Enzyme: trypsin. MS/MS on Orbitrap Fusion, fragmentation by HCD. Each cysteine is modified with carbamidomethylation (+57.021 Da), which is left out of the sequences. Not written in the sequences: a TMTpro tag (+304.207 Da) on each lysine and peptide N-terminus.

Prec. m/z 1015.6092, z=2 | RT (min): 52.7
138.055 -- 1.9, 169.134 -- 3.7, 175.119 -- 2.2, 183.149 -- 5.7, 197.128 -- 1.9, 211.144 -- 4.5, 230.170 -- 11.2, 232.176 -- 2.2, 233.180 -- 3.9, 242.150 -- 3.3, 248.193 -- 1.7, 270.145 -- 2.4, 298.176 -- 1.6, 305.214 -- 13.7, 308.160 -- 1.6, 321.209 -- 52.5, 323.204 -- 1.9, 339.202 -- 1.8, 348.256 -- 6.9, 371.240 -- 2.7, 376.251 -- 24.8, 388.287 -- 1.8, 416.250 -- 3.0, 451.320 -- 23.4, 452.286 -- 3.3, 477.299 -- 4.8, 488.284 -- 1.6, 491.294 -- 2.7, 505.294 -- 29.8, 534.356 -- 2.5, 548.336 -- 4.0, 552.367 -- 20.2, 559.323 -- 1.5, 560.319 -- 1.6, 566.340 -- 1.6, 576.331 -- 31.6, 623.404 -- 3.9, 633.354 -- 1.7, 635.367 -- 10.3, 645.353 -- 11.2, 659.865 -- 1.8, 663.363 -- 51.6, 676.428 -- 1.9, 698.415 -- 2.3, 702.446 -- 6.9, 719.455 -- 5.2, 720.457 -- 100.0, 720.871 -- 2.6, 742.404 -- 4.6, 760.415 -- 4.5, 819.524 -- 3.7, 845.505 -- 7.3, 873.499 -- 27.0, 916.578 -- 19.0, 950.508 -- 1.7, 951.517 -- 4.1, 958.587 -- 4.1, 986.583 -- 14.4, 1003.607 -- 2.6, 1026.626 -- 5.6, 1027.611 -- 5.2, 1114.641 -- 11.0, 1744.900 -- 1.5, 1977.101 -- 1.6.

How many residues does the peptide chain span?
14 residues in total.

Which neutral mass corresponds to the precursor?
2029.204 Da, which is the difference m/z − 1.00728 multiplied by 2.

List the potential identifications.
AEASPIIQPVPATK
Probability: 0.99
Next best: nothing close

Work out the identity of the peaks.
  720.457 y4
  663.363 b4
  576.331 b3
  505.294 b2
  873.499 b6
  376.251 b1
  451.320 y1
  552.367 y2
  916.578 y6
  986.583 b7
  305.214 whole tag
  645.353 b4-H2O
  1114.641 b8
  635.367 a4
  845.505 a6
  348.256 a1
  702.446 y4-H2O
  183.149 int. PI-CO
  1026.626 y7-H2O
  1027.611 y7-NH3
  477.299 a2
  742.404 b5-H2O
  760.415 b5
  211.144 int. PI
  958.587 a7
  548.336 a3
  623.404 y3
  819.524 y5
  169.134 int. PV-CO
  242.150 int. IQ
  452.286 int. PIIQ
  534.356 y2-H2O
  270.145 int. PAT
  197.128 int. PV
  339.202 int. IQP
  298.176 int. SPI